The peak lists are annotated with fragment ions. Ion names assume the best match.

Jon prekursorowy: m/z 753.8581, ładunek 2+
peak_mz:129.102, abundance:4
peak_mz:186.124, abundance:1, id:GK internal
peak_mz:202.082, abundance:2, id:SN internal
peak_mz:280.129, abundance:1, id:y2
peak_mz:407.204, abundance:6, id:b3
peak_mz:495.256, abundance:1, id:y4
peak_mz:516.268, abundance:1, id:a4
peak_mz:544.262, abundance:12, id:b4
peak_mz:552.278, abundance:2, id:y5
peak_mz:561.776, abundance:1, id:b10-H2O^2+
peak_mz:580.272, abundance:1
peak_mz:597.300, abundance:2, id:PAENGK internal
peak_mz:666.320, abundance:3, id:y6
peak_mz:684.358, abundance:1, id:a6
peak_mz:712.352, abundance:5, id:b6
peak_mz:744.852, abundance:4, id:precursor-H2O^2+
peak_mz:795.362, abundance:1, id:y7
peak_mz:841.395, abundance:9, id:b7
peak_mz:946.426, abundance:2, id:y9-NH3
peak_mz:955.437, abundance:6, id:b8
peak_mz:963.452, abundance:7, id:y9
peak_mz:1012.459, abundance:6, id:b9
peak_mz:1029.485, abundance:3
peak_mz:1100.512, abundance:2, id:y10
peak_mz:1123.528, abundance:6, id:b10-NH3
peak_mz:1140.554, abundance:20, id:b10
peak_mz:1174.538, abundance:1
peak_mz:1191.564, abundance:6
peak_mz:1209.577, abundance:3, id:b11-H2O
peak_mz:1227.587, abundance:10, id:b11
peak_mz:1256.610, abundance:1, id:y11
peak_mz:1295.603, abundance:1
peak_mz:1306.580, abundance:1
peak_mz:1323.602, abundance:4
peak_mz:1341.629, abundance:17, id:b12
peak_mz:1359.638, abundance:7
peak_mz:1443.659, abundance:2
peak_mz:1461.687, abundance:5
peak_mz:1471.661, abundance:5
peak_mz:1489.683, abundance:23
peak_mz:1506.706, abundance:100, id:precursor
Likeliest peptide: YSRHPAENGKSNF
Confidence: 99%
Calculated monoisotopic mass: 1505.7011 Da
Share of listed intensity explained: 79%
Cleavages seen: 10 of 12
Source protein: Beta-2-microglobulin (B2M, P61769)
Organism: Homo sapiens
Stretches of unproven order: Y1-S2, P5-A6

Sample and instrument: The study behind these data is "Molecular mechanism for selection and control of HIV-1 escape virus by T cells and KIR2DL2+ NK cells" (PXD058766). Species listed for the study: Homo sapiens and Human immunodeficiency virus 1. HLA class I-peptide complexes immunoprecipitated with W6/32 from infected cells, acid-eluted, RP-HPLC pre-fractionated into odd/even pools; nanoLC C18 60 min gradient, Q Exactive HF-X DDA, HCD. Recorded for this sample: strain: CD4.221-C*12:02; material: B lymphoblastoid cells; treatment: HIV-1 NL4-3 PolV472A infection; genotype: virus Pol V472A mutant; time: 3 days post infection; extract: HLA class I peptides (W6/32 immunoprecipitation); fraction: even fraction pool. Measurement was carried out with no protease digestion.